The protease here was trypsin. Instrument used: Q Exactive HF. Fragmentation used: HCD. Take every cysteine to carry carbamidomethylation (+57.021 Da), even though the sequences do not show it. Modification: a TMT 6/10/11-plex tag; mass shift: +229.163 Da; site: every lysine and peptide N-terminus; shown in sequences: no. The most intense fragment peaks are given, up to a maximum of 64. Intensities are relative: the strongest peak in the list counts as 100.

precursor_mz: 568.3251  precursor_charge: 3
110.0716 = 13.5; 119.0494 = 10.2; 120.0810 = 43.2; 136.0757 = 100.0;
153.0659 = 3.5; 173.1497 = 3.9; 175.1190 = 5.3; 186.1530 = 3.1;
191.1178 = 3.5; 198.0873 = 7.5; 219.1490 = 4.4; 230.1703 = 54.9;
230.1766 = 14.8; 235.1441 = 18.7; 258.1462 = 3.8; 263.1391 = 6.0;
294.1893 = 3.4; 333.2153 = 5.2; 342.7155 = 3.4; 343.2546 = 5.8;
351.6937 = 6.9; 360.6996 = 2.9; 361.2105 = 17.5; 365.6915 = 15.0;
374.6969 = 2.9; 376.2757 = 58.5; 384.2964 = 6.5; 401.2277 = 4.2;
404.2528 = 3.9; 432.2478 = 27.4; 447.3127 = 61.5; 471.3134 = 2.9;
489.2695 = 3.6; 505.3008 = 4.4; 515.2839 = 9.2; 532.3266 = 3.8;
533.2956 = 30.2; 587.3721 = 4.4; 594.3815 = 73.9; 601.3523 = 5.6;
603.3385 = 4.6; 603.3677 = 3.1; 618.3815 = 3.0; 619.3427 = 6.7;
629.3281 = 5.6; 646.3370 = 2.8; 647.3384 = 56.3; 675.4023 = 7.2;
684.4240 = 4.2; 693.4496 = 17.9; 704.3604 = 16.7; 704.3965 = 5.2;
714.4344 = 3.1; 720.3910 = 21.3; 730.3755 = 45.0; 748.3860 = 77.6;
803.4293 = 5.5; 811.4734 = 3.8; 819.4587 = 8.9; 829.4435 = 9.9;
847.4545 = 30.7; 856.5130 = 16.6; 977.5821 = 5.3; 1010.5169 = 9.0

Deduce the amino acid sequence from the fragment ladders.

At charge 3+, a precursor m/z of 568.3251 gives a neutral mass of 1701.953 Da.

y series from the C-terminal end, starting value H2O + H+ (19.018):
y1 376.2757: +357.2579 = K(+229.16)
y2 447.3127: +71.0370 = A
y3 594.3815: +147.0688 = F
y4 693.4496: +99.0681 = V
y5 856.5130: +163.0634 = Y
Step from the last y ion to MH+: 846.45 = residues left unassigned

b series (read from the N-terminus; start 1.007, a proton):
b1 361.2105: +360.2032 = M with the terminal +229.16
b2 432.2478: +71.0373 = A
b3 533.2956: +101.0478 = T
b4 647.3384: +114.0428 = N
b5 748.3860: +101.0476 = T
b6 847.4545: +99.0685 = V
b7 1010.5169: +163.0624 = Y

Answer: the peptide is MATNTVYVFAK, with calculated mass 1701.953 Da.

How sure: firm, 99%
Peak annotations: 376.2757: y1, 447.3127: y2, 594.3815: y3, 693.4496: y4, 856.5130: y5, 361.2105: b1, 432.2478: b2, 533.2956: b3, 647.3384: b4, 748.3860: b5, 847.4545: b6, 1010.5169: b7, 515.2839: b3-H2O, 629.3281: b4-H2O, 730.3755: b5-H2O, 829.4435: b6-H2O, 333.2153: a1, 404.2528: a2, 505.3008: a3, 619.3427: a4, 720.3910: a5, 819.4587: a6, 235.1441: internal VY-CO, 263.1391: internal VY, 120.0810: imm F, 136.0757: imm Y, 230.1703: intact tag
Likely also present: GGGLSLLPPPPGGK (3+, m/z 569.02): 587.3721: y4, 601.3523: b5, 684.4240: y5, 714.4344: b6